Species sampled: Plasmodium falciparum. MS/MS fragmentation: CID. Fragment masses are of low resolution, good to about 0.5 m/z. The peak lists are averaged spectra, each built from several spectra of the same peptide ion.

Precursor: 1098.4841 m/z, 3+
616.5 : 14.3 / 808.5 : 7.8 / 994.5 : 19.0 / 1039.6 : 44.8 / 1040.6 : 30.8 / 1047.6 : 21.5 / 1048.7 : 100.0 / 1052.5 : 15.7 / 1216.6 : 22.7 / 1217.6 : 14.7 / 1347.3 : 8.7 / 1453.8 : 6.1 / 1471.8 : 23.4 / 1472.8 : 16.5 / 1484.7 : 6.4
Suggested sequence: HVNNNLDNNRDDIC(cam)S(ph)TDLKEDDILNEK
Certainty: tentative
Alternatives: HVNNNLDNNRDDIC(cam)ST(ph)DLKEDDILNEK [doubtful]
Annotation for the leading candidate:
mz,ion
616.5,y5
1216.6,y10
994.5,y16^2
1471.8,y24^2
1039.6,b17^2
1347.3,b23-98^2
1217.6,y10+i